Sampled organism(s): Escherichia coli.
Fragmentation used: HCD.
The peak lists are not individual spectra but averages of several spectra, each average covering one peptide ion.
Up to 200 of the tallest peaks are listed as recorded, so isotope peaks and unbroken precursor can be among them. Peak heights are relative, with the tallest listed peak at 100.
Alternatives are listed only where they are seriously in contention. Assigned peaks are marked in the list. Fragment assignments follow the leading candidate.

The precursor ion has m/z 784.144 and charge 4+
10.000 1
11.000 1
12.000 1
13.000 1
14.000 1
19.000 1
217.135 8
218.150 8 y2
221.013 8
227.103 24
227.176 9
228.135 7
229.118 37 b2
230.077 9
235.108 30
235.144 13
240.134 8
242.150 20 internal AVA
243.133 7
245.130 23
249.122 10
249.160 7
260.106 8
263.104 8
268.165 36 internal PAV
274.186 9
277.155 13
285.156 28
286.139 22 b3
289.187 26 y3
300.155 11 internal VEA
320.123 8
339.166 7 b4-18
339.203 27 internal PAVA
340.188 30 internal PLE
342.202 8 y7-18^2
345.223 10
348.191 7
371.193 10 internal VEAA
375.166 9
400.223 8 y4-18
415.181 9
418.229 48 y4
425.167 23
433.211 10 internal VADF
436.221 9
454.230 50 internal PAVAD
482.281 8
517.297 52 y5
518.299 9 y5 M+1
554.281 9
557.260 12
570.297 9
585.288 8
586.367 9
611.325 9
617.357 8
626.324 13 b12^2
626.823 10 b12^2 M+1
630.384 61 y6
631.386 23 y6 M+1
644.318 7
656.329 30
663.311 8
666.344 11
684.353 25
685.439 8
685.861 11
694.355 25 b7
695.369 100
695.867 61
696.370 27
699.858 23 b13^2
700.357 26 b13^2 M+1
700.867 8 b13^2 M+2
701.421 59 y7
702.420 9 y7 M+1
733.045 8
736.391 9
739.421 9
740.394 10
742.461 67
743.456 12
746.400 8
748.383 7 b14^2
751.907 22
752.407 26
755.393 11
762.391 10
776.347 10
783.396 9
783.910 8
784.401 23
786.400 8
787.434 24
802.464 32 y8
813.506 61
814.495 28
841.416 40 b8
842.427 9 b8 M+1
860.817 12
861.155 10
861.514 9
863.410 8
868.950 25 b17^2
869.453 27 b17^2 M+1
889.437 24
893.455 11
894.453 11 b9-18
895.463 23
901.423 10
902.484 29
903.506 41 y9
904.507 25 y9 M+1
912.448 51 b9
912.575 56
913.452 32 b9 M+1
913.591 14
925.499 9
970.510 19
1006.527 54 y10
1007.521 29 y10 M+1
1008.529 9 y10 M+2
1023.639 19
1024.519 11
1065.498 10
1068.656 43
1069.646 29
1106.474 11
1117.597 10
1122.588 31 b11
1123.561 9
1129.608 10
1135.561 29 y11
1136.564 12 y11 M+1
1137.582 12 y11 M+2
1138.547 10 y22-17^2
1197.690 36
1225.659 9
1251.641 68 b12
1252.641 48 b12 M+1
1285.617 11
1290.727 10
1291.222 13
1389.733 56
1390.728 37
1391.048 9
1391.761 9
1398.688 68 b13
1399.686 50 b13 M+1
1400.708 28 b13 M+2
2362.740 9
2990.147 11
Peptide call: LDGASLHFAPLEFPAVADFECTTALVEAAK
Chance of being right: 99%
Elemental formula: C143H217N33O44S | Theoretical neutral mass: 3132.5478 Da | Protein match: Uridine phosphorylase (udp, P12758) | Species: Escherichia coli